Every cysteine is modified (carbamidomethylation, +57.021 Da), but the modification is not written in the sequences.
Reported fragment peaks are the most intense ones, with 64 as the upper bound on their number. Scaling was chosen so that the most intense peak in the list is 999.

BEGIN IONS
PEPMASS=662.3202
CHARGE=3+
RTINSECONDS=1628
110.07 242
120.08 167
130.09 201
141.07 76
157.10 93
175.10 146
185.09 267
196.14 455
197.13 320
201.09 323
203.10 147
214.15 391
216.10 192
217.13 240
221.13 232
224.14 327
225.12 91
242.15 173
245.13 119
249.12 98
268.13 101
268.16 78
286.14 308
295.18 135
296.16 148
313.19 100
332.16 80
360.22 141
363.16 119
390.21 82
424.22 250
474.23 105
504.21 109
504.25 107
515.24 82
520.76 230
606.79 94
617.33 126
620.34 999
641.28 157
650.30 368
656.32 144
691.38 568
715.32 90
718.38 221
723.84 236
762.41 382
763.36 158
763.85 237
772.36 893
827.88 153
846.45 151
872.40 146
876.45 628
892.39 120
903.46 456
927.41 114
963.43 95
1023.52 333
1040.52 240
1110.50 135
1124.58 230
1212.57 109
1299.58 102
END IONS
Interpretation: QLAEPFSGDHGQTLNTNR (very high)
Formula: C83H129N27O30
Matched intensity: 53%
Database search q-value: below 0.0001
Residues the ladder does not order: Q1-L2, G8-D9, T16-R18
Identified fragments: 390.21: y3 +TNR | 504.25: y4 +N | 617.33: y5 +L | 718.38: y6 +T | 846.45: y7 +Q | 903.46: y8 +G | 1040.52: y9 +H | 520.76: y9²⁺ | 1212.57: y11 +GD | 606.79: y11²⁺ | 1299.58: y12 +S | 650.30: y12²⁺ | 723.84: y13²⁺ +F | 772.36: y14²⁺ +P | 872.40: y16²⁺ +AE | 242.15: b2 +QL | 313.19: b3 +A | 715.32: y13-NH3²⁺ | 763.36: y14-H2O²⁺ | 763.85: y14-NH3²⁺ | 827.88: y15-H2O²⁺ | 224.14: b2-H2O | 225.12: b2-NH3 | 295.18: b3-H2O | 296.16: b3-NH3 | 424.22: b4-H2O | 927.41: b9-H2O | 214.15: a2 | 656.32: precursor-H2O³⁺ | 201.09: int(AE) | 216.10: int(NT) | 217.13: int(PF-CO) | 245.13: int(PF) | 332.16: int(PFS) | 504.21: int(PFSGD) | 110.07: imm. H | 120.08: imm. F

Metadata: Digested with trypsin. MS instrument: Q Exactive | fragmentation: HCD.